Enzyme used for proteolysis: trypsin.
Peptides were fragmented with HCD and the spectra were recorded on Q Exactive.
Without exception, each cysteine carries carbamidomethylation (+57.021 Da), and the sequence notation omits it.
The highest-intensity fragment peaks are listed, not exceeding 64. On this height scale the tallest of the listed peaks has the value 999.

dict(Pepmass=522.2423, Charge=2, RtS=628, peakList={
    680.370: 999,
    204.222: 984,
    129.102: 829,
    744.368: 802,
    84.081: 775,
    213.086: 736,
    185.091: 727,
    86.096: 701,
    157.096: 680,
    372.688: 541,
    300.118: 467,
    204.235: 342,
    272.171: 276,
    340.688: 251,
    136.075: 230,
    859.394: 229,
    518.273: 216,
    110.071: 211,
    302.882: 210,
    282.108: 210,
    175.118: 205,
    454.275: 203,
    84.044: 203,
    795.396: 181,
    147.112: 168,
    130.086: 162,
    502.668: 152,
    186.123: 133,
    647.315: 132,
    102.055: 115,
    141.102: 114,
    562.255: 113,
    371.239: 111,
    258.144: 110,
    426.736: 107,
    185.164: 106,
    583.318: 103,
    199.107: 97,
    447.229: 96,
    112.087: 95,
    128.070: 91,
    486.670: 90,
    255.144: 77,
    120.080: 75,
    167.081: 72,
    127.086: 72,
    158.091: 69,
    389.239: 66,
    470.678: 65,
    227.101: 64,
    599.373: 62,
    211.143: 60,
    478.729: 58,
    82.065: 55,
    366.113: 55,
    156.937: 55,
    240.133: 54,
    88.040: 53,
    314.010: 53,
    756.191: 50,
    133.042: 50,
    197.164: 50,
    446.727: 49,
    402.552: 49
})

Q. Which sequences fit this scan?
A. SPDPEM(+15.99)VPR
Certainty: 99%
Other candidates: -

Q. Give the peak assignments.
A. 84.04 immonium E-H2O; 88.04 immonium D; 102.06 immonium E; 112.09 immonium R-NH3; 157.10 a_2; 158.09 y_1-NH3; 167.08 b_2-H2O; 175.12 y_1; 185.09 b_2; 255.14 y_2-NH3; 272.17 y_2; 282.11 b_3-H2O; 300.12 b_3; 340.69 y_6-CH4SO++; 371.24 y_3; 372.69 y_6++; 446.73 y_8-CH4SO++; 454.28 y_4-CH4SO; 478.73 y_8++; 518.27 y_4; 583.32 y_5-CH4SO; 647.32 y_5; 680.37 y_6-CH4SO; 744.37 y_6; 795.40 y_7-CH4SO; 859.39 y_7

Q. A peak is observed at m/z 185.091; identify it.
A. m/z 185.091 is labelled b_2, which refers to the first 2 residues (SP), charge 1+.

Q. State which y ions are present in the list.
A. y1, y2, y3, y4, y5, y6, y7 and y8.

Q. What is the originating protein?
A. Protein transport protein Sec16A (Sec16a, E9QAT4), residues 2043 to 2051.

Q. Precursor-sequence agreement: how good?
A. The mass error is -5.1 ppm, as the calculated m/z is 522.2449.